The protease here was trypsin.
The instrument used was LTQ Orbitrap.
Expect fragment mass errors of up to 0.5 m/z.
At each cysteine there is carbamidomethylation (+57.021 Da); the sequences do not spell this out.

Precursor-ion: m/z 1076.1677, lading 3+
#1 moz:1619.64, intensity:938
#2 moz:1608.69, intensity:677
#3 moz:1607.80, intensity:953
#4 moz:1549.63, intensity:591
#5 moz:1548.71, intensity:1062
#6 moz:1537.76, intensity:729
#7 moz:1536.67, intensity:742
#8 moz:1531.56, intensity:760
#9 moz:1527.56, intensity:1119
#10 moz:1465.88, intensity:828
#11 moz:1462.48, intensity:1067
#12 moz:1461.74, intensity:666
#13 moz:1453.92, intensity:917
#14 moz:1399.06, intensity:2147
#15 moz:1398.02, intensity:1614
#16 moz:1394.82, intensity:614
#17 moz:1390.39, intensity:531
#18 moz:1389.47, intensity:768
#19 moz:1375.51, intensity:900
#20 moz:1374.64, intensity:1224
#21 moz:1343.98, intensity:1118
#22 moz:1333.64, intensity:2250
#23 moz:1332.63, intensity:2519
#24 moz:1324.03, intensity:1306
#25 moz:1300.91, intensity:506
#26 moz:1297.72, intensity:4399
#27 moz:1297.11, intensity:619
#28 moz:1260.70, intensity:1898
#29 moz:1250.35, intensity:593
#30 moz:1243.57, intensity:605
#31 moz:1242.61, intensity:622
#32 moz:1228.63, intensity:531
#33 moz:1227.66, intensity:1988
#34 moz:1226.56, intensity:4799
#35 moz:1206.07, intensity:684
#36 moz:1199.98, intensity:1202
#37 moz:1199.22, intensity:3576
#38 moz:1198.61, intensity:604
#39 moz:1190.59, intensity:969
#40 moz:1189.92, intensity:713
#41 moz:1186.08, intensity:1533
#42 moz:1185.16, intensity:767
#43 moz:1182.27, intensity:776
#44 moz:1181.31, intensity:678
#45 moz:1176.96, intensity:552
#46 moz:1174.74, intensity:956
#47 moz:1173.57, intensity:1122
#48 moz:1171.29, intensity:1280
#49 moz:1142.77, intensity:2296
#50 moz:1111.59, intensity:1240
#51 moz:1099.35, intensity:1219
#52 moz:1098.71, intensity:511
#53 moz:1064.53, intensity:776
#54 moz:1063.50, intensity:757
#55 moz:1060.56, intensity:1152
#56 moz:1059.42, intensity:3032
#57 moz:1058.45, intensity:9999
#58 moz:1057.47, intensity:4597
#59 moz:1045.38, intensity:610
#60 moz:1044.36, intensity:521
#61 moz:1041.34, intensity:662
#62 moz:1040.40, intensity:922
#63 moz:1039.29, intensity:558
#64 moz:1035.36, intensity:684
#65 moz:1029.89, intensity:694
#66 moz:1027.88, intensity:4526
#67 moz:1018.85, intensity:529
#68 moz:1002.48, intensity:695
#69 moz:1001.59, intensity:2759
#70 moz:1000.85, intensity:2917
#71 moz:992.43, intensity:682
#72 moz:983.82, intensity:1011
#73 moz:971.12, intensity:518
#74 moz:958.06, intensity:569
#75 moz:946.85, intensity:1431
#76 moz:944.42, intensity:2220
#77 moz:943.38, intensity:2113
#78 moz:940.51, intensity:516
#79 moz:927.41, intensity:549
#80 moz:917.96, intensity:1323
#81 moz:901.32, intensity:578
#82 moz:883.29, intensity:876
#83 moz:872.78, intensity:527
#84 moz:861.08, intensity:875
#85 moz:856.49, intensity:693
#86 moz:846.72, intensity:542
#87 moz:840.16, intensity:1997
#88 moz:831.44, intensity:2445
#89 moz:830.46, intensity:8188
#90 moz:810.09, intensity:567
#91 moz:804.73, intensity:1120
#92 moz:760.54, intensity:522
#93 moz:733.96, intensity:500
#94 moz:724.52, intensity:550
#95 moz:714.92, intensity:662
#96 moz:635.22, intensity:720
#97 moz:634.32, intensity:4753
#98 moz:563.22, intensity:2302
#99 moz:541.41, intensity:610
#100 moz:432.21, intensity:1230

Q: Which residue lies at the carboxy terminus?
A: Arginine, written R.

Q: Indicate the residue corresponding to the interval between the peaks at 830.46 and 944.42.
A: Observed difference: 113.96. Matching residue: asparagine (N). Residue mass: 114.04.

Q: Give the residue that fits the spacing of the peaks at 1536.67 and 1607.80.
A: The gap comes to 71.13. The residue that fits is alanine (A), residue mass 71.04.

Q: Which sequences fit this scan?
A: LAKVEGEESPADPAAAAASSNSDGGNPVAMQER
Reliability: high, 99%

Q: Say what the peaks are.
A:
* 1058.45 = y_10
* 830.46 = y_7
* 1226.56 = b_12
* 634.32 = y_5
* 1027.88 = b_22²⁺
* 1199.22 = b_26²⁺
* 1059.42 = y_10 M+1
* 1000.85 = y_21²⁺
* 1332.63 = b_29²⁺
* 831.44 = y_7 M+1
* 563.22 = y_4
* 1142.77 = y_24²⁺
* 944.42 = y_8
* 1399.06 = y_29-H2O²⁺
* 943.38 = b_9 or y_20-H2O²⁺
* 840.16 = b_18²⁺
* 1227.66 = b_12 M+1
* 1398.02 = b_30²⁺
* 1186.08 = y_25²⁺
* 917.96 = b_20-H2O²⁺
* 1111.59 = b_11
* 432.21 = y_3
* 1374.64 = y_13
* 1173.57 = y_11
* 804.73 = b_17²⁺
* 1343.98 = y_28²⁺
* 1462.48 = b_31²⁺
* 1548.71 = y_15
* 983.82 = b_21²⁺
* 1174.74 = y_11 M+1
* 1607.80 = b_17
* 1619.64 = y_16
* 1040.40 = b_10 or y_10-H2O
* 1375.51 = y_13 M+1
* 883.29 = b_19²⁺
* 1536.67 = b_16
* 1537.76 = b_16 M+1
* 635.22 = y_5 M+1
* 856.49 = b_8
* 1608.69 = b_17 M+1
* 1461.74 = y_14
* 1297.11 = b_28²⁺
* 541.41 = b_5
* 1198.61 = a_12
* 1549.63 = y_15 M+1

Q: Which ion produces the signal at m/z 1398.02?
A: Assignment for m/z 1398.02: b_30²⁺, i.e. the first 30 residues (LAKVEGEESPADPAAAAASSNSDGGNPVAM), charge 2+.

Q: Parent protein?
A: Protein phosphatase 1B (Ppm1b, Q99NF7), residues 420 to 452.

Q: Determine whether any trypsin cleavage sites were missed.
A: Missed sites: 1, after K3.